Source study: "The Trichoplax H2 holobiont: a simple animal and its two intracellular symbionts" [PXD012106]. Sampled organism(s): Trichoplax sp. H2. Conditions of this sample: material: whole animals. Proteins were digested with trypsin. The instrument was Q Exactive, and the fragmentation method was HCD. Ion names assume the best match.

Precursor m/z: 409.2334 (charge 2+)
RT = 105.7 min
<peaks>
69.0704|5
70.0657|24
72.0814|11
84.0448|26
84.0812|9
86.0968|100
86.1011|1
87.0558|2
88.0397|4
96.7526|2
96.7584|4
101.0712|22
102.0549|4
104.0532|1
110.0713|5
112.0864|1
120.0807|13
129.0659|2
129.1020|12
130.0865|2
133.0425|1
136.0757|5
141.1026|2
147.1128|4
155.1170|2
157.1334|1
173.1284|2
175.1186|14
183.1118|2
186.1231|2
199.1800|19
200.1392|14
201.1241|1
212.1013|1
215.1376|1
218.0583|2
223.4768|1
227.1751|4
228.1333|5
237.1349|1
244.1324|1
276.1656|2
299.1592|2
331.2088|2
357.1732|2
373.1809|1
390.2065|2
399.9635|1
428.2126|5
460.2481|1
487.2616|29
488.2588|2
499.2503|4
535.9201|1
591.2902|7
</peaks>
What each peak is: 175.12 is y(1) | 331.21 is y(3) | 460.25 is y(4) | 591.29 is y(5) | 227.18 is b(2) | 487.26 is b(4) | 199.18 is a(2) | 72.08 is immonium V | 84.04 is immonium E-H2O | 86.10 is immonium L/I | 102.05 is immonium E | 104.05 is immonium M | 112.09 is immonium R-NH3
Candidate peptides:
1. LIMEGVR, 80%
2. something unlisted, 20%
Likely co-fragmented peptide: NIEAAIQPNTR, 3+, precursor 409.55. Ions: 228.13 is b(2) | 276.17 is y(2) | 357.17 is b(3) | 390.21 is y(3) | 428.21 is b(4) | 499.25 is b(5)